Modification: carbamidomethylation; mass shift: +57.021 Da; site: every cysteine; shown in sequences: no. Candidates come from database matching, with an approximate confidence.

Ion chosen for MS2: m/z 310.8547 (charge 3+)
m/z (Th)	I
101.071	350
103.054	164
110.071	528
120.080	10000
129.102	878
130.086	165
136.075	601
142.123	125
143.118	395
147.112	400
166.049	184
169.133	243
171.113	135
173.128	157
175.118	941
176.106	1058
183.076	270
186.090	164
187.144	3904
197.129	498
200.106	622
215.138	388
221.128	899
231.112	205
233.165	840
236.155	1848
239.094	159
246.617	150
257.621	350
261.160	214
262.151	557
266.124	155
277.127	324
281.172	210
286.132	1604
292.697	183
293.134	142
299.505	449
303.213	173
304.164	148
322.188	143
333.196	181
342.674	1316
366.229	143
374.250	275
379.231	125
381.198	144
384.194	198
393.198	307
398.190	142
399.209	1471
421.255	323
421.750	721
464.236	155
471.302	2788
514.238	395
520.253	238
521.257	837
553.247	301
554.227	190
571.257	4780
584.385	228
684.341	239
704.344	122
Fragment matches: 120.080 [Imm-F], 471.302 [y4], 236.155 [y4(2+)], 175.118 [y1], 421.750 [y7-NH3(2+)], 101.071 [Imm-Q], 374.250 [y3], 183.076 [b2-NH3], 584.385 [y5], 292.697 [y5(2+)], 303.213 [y2], 366.229 [y6(2+)]
Interpretation: AQFLPAKR
Assignment confidence: 0.99
Mods: none
Share of listed intensity explained: 38%
Backbone bonds with an ion: 6 of 7
Precursor neutral mass: 929.542 Da
Residues whose order the peaks leave open: A1-Q2
Probable second peptide in the scan: FTIGDHSR [z=3] - 262.151 [y2], 399.209 [y3], 514.238 [y4], 571.257 [y5], 684.341 [y6]

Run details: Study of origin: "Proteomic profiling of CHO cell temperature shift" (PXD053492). Sample species: Cricetulus griseus. The sample: strain: CHO-K1 (monoclonal antibody producing); material: cells; medium: SFM-II; treatment: 37 °C (no shift). Proteolysis: trypsin. These are HCD spectra acquired on Orbitrap Eclipse.